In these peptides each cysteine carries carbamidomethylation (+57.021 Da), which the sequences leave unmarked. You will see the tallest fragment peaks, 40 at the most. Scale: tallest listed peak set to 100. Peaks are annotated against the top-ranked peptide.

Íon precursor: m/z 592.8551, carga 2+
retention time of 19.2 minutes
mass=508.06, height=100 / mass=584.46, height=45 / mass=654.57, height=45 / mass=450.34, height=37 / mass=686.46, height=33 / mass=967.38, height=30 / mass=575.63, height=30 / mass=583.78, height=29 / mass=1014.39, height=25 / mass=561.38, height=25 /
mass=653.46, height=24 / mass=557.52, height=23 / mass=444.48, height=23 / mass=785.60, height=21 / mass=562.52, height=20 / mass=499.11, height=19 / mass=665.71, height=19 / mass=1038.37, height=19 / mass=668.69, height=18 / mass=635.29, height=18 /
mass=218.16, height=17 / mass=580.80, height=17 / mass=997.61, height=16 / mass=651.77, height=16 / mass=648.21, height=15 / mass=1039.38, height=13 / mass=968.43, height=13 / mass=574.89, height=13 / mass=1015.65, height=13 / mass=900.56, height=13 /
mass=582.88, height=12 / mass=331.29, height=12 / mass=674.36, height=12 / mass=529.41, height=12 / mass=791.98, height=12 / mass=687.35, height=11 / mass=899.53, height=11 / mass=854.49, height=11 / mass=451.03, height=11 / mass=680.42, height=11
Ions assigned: 218.16 y2, 331.29 y3, 444.48 y4, 450.34 y8++, 499.11 b5, 508.06 y9++, 557.52 y10++, 583.78 precursor-H2O++, 686.46 y6, 687.35 y6 M+1, 785.60 y7, 854.49 b8, 899.53 y8, 967.38 b9, 968.43 b9 M+1, 997.61 y9-NH3, 1014.39 y9, 1038.37 b10, 1039.38 b10 M+1
Peptide: AVDNVNKLIAK
How sure: 99%
Modified residues: none | Elemental formula: C52H93N15O16 | Calculated mass: 1183.6925 Da | Precursor mass error: +2.7 ppm | Explained intensity: 54% | Bond coverage: 9 of 10 | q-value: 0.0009 | Species: Lactiplantibacillus plantarum | Measured neutral mass: 1183.696 Da | Residues whose order the peaks leave open: N6-K7

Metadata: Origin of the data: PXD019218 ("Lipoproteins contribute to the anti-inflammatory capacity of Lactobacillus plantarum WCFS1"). The sample originates from Lactiplantibacillus plantarum WCFS1. The sample: strain: WCFS1; material: culture supernatant proteins; medium: chemically defined medium; extract: TCA precipitation, SDS-PAGE gel slices; genotype: lgt deletion mutant; fraction: gel slice 5. The proteins were cleaved with trypsin. Setup: LTQ Orbitrap, CID. Low-resolution MS/MS; allow 0.5 m/z on fragment masses.